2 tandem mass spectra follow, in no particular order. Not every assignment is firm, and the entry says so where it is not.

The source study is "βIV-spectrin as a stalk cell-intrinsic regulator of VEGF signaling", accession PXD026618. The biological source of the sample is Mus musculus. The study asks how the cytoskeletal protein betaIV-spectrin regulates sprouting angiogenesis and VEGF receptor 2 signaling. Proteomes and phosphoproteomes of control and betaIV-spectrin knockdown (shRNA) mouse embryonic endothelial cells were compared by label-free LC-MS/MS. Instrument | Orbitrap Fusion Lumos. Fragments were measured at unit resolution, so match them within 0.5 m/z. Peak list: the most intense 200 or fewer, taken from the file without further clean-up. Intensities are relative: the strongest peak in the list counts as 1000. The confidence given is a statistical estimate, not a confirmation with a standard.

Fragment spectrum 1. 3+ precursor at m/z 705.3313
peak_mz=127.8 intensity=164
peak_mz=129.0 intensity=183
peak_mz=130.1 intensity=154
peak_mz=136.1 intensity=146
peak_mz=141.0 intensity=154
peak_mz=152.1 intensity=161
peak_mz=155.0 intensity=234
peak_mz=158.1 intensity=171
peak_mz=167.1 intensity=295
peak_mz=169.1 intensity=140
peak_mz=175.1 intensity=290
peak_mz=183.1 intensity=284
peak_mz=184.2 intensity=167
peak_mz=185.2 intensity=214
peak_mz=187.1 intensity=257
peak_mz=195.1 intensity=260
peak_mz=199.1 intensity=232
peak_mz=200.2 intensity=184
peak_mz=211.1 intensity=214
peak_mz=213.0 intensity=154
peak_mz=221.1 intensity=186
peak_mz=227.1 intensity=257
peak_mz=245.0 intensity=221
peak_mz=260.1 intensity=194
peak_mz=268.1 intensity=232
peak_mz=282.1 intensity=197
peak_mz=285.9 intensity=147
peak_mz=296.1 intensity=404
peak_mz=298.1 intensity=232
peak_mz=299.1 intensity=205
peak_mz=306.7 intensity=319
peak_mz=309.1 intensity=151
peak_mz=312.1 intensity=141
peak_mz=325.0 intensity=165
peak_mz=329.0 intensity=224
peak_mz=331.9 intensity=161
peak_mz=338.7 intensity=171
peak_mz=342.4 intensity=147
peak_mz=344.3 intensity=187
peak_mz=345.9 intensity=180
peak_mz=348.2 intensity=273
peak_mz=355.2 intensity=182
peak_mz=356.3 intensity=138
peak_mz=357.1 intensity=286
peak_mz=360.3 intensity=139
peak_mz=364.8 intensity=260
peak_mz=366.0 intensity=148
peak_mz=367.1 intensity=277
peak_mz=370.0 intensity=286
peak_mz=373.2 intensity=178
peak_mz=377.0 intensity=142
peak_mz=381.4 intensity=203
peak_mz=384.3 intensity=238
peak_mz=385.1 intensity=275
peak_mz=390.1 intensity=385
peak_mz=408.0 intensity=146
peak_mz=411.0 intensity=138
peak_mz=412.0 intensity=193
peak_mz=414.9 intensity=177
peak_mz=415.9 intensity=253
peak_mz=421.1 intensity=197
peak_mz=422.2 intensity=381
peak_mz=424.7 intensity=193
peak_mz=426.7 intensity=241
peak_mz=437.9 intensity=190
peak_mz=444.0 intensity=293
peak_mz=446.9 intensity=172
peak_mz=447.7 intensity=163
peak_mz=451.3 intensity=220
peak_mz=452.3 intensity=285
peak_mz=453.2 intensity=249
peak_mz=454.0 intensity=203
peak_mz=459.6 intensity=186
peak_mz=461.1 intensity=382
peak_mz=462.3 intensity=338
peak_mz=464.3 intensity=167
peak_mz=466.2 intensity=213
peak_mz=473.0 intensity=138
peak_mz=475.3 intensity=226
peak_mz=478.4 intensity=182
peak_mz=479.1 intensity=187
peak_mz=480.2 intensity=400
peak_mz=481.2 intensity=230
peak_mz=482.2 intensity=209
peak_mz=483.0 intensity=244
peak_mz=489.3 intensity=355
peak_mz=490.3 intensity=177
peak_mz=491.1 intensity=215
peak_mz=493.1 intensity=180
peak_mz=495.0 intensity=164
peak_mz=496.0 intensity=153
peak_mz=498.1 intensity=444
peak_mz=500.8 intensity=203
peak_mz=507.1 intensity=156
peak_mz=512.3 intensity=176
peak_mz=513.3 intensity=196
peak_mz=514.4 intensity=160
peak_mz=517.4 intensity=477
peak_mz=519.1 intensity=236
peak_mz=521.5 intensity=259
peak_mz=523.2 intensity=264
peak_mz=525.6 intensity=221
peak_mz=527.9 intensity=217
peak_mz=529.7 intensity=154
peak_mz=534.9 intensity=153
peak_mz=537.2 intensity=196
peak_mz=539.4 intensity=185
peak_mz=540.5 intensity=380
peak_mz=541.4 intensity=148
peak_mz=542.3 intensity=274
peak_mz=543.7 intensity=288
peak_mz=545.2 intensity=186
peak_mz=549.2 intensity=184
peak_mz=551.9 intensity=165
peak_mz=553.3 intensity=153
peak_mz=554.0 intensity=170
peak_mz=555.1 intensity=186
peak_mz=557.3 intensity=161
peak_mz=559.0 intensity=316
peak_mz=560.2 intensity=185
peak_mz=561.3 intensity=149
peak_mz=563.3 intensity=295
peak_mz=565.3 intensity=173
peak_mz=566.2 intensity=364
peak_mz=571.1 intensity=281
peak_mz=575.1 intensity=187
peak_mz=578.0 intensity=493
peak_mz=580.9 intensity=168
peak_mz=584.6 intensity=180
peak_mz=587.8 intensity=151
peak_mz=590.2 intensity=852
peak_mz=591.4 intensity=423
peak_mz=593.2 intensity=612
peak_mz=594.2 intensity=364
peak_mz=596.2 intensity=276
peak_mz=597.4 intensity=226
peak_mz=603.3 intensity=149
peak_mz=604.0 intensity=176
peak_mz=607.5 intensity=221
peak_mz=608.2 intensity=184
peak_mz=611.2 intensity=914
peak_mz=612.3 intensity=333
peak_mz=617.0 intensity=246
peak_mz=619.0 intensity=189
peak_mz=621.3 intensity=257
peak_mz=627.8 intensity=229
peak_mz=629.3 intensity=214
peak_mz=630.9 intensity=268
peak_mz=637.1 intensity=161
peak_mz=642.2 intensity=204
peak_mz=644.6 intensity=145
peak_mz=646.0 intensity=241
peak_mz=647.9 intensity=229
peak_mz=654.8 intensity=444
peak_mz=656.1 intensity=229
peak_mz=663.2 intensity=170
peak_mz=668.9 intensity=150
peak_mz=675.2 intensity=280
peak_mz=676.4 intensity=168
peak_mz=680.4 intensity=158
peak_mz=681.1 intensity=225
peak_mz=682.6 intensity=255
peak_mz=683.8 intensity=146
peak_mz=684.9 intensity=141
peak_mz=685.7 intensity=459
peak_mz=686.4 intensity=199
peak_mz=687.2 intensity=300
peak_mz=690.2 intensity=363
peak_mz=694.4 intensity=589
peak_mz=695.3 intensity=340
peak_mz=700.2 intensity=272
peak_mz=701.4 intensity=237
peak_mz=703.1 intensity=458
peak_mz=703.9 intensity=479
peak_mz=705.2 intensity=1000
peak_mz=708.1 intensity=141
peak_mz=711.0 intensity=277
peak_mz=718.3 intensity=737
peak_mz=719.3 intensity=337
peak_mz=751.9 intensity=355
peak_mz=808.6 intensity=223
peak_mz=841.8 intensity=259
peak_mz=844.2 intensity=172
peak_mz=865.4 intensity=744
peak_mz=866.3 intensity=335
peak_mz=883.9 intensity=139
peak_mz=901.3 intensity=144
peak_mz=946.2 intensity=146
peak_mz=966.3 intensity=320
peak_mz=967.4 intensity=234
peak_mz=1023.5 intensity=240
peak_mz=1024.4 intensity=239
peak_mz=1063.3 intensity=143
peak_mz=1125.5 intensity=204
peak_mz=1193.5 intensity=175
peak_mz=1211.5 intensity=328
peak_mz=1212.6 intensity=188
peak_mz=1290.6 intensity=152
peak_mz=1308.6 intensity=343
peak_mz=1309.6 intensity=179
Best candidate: LLS(ph)DSLPPSTGTFQEAQSR
Probability: 0.70
Not ruled out: LLSDS(ph)LPPSTGTFQEAQSR, probability 0.30
Interpreted peaks (first sequence):
* 175.1 = y1
* 390.1 = y3
* 461.1 = y4
* 590.2 = y5
* 718.3 = y6
* 865.4 = y7
* 966.3 = y8
* 1023.5 = y9
* 512.3 = y9 2+
* 1211.5 = y11
* 1308.6 = y12
* 654.8 = y12 2+
* 227.1 = b2
* 596.2 = b5
* 245.0 = y2-NH3
* 700.2 = y6-H2O
* 296.1 = b3-H3PO4
* 446.9 = b9-H3PO4 2+
* 199.1 = a2
* 719.3 = y6 isotope
* 866.3 = y7 isotope
* 967.4 = y8 isotope
* 1212.6 = y11 isotope
* 1309.6 = y12 isotope

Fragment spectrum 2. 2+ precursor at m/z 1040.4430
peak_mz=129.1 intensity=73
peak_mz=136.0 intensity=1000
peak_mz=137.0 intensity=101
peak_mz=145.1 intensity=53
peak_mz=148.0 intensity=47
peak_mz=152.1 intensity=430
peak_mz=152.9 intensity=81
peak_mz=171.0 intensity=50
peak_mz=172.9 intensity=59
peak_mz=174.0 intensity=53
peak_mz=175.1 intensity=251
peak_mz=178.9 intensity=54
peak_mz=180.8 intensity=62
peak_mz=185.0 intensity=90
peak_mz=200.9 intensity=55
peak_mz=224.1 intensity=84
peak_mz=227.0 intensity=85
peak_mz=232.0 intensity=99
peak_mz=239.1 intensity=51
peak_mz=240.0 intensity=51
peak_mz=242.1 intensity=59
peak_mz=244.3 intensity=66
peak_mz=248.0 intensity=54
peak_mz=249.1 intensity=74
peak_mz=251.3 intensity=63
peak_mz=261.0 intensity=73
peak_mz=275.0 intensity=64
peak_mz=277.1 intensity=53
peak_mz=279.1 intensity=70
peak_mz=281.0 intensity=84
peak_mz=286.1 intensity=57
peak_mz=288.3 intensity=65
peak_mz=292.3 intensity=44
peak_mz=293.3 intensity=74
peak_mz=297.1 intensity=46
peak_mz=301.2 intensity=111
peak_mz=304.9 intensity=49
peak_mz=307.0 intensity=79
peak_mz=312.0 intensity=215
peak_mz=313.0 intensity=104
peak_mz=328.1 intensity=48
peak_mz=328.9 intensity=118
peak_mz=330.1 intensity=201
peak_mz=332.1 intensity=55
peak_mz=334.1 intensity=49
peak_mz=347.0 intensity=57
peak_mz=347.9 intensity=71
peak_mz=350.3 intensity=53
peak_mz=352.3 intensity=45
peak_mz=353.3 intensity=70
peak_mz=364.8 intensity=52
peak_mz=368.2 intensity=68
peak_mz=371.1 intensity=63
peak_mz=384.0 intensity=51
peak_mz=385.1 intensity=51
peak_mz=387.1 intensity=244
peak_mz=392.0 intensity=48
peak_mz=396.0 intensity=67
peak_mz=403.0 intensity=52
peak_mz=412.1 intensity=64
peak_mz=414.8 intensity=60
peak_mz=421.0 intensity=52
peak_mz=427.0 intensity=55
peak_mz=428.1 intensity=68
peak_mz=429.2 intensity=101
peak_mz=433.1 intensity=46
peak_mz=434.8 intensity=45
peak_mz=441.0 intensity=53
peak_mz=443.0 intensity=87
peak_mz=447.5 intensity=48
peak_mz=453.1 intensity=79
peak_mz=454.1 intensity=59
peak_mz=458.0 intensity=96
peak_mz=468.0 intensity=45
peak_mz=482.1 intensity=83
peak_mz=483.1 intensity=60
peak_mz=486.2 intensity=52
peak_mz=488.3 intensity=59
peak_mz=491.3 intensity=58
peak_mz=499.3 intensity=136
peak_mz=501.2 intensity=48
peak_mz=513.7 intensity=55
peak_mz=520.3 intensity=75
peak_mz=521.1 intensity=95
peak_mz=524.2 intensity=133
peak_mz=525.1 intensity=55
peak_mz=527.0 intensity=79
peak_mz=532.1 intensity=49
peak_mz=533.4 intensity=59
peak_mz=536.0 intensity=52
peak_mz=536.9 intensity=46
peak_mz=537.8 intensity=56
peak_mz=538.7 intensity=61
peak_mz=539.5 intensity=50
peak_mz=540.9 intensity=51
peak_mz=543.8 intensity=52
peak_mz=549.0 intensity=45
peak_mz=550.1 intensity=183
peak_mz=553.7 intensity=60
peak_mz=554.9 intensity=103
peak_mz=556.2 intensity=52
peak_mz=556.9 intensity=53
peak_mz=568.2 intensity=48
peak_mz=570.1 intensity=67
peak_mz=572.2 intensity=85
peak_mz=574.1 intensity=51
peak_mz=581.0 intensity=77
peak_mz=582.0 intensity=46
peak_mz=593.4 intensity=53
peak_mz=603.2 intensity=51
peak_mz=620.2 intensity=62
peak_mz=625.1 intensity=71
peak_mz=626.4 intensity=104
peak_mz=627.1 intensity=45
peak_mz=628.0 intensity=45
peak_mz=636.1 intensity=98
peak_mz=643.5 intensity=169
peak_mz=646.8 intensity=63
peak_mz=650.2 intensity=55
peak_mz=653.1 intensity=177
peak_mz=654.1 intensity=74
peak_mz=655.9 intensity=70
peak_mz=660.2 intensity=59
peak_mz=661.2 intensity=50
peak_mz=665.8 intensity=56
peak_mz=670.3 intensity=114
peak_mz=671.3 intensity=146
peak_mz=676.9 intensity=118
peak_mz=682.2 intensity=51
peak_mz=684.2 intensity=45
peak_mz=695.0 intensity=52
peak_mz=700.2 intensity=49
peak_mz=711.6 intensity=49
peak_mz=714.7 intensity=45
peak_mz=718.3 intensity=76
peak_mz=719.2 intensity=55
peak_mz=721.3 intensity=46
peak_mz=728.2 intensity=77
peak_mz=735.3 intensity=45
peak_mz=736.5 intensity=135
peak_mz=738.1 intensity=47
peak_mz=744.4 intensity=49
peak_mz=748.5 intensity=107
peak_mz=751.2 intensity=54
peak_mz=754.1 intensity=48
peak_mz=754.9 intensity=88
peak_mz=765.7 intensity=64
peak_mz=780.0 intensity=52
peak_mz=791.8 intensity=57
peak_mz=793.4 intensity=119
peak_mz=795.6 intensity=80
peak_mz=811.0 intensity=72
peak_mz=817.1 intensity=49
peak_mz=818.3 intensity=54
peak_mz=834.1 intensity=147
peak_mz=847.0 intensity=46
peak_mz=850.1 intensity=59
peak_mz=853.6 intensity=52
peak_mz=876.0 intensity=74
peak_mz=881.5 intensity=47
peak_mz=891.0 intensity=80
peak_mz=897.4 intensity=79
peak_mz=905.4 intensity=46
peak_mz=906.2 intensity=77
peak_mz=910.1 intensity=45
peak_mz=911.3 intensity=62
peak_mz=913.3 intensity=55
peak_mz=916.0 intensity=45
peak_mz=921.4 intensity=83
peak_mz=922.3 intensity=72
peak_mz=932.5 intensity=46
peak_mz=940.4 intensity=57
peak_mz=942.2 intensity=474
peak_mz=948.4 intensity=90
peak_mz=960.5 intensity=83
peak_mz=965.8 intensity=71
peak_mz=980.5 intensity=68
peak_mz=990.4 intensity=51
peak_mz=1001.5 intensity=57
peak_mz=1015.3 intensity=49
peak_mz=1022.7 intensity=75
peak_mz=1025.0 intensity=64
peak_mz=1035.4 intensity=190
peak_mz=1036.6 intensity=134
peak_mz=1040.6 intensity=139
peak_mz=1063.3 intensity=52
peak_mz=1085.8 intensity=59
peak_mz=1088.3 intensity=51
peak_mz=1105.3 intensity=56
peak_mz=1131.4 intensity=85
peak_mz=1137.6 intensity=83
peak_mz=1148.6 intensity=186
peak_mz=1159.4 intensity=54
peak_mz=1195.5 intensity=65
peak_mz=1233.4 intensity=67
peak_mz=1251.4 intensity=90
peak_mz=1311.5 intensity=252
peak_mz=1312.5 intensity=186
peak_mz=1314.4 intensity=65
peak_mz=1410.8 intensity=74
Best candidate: T(ph)ASESNVYLNSFHYPDR
Probability: 0.40
Not ruled out: TASES(ph)NVYLNSFHYPDR, probability 0.40; TAS(ph)ESNVYLNSFHYPDR, probability 0.15
Interpreted peaks (first sequence):
* 175.1 = y1
* 387.1 = y3
* 550.1 = y4
* 921.4 = y7
* 1035.4 = y8
* 1311.5 = y10
* 556.2 = b5
* 1159.4 = b10
* 242.1 = b3-H3PO4
* 371.1 = b4-H3PO4
* 458.0 = b5-H3PO4
* 572.2 = b6-H3PO4
* 653.1 = b6-NH3
* 671.3 = b7-H3PO4
* 751.2 = b7-H2O
* 312.0 = a3
* 441.0 = a4
* 670.3 = b6 or y5-NH3
* 834.1 = y6 or b8-H3PO4
* 1131.4 = y9-NH3 or a10
* 1148.6 = y9 or b11-H3PO4
* 136.0 = imm Y
* 654.1 = b6-NH3 isotope
* 1036.6 = y8 isotope
* 1312.5 = y10 isotope